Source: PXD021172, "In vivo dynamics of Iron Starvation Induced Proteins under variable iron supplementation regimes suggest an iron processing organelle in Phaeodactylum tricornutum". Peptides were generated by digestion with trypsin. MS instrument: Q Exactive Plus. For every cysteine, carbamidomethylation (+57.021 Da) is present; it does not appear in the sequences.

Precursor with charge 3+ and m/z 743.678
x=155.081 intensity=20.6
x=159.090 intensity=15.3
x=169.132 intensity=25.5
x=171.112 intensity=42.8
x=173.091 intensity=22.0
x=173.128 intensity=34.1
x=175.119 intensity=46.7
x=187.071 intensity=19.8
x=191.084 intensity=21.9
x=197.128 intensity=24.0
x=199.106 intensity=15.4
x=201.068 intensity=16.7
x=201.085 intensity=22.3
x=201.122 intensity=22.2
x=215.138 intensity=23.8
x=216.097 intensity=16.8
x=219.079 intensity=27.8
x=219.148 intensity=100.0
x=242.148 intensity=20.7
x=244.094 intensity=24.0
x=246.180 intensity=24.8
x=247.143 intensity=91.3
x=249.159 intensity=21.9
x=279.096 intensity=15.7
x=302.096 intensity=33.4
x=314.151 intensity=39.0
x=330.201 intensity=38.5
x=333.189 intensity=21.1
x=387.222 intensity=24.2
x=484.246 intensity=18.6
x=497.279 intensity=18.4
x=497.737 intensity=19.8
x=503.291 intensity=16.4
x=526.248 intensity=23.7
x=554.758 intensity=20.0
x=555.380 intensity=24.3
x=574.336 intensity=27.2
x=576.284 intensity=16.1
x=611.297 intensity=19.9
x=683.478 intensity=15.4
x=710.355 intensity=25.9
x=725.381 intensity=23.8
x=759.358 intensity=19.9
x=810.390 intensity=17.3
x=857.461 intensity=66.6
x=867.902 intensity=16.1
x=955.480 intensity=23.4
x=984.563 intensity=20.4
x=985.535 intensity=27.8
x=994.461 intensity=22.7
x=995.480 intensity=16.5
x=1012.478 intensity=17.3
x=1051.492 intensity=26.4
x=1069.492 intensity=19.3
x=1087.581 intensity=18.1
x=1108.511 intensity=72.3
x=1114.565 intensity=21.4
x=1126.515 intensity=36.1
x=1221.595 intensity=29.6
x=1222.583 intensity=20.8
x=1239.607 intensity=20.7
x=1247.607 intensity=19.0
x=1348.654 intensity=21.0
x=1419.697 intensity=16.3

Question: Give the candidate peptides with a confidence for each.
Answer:
- MSLYDAEATCCEDKPLVVK (99%)

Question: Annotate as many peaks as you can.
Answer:
173.13  y3++
191.08  a2+
201.07  b2-H2O+
219.08  b2+
246.18  y2+
314.15  b3-H2O+
555.38  y5+
683.48  y6+
710.36  y12++
810.39  y14++
867.90  y15++
1087.58  y9+
1247.61  y10+
1348.65  y11+
1419.70  y12+

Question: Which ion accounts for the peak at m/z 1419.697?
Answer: m/z 1419.697 is due to y12+, that is, the last 12 residues (ATCCEDKPLVVK), charge 1+.

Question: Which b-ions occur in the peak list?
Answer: b2.